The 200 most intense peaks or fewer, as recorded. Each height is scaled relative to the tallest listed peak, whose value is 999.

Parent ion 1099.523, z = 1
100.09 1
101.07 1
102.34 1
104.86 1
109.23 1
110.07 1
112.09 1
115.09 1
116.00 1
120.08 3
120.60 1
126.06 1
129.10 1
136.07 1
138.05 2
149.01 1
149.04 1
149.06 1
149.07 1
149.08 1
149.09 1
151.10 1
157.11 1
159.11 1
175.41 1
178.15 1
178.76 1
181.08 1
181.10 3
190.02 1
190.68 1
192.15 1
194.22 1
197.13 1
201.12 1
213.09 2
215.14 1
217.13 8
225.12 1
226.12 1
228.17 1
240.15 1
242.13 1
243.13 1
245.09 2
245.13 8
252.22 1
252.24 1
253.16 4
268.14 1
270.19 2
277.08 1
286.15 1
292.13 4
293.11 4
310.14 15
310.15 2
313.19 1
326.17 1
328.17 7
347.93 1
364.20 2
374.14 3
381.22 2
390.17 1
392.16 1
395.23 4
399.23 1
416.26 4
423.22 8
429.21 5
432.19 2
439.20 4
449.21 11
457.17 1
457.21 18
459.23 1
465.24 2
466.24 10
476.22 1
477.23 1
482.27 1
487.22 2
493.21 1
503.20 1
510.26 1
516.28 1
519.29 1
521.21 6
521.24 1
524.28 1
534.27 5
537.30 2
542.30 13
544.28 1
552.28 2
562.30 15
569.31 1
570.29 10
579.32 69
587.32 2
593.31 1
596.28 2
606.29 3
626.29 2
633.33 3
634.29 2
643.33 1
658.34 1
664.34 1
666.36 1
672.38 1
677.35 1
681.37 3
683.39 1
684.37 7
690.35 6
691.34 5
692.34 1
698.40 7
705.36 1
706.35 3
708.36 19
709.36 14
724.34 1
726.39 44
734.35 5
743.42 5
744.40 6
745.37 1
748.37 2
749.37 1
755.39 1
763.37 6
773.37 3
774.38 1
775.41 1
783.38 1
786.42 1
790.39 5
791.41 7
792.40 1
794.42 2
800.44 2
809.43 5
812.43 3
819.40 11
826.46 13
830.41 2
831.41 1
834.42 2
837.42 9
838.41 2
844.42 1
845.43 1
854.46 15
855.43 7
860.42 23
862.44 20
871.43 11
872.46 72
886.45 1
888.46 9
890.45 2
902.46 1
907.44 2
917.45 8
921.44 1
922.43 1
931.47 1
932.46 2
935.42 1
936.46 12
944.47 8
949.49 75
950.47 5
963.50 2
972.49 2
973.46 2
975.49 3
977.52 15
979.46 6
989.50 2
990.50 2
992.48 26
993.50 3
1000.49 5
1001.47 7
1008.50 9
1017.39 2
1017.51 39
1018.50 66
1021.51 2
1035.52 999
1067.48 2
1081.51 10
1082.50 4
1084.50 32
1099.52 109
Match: FPM(+15.99)EIRQY
P(correct): 90%
PTMs: oxidation on M3
Monoisotopic mass: 1098.5168 Da
Share of listed intensity explained: 66%
Cleavages seen: 5 of 7
Source protein: Signal transducer and activator of transcription 1-alpha/beta (STAT1, P42224)
Protein positions: 26-33
Observed mass: 1098.516 Da
Explained peaks: 310.14 y2, 466.24 y3, 579.32 y4, 708.36 y5, 245.13 b2, 392.16 b3, 521.21 b4, 634.29 b5, 790.39 b6, 292.13 y2-H2O, 562.30 y4-NH3, 690.35 y5-H2O, 691.34 y5-NH3, 888.46 y7-CH4SO, 935.42 y7-NH3, 328.17 b3-CH4SO, 457.21 b4-CH4SO, 503.20 b4-H2O, 570.29 b5-CH4SO, 726.39 b6-CH4SO, 773.37 b6-NH3, 854.46 b7-CH4SO, 217.13 a2, 493.21 a4, 606.29 a5, 1035.52 precursor-CH4SO, 1081.51 precursor-H2O, 1082.50 precursor-NH3, 1099.52 precursor, 101.07 immonium Q, 112.09 immonium R-NH3, 120.08 immonium F, 136.07 immonium Y, 692.34 y5-NH3 iso1, 709.36 y5 iso1, 774.38 b6-NH3 iso1

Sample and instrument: Experimental condition: organism: Homo sapiens infected with Mycobacterium bovis BCG; strain: THP-1; material: macrophage-like cells (PMA-differentiated); treatment: infection with BCG-GFP; extract: HLA class I-bound peptides (W6/32 immunoprecipitation); fraction: pooled even HPLC fractions. No digest: the peptides were measured without adding a protease. Note that the instrument was Orbitrap Fusion Lumos.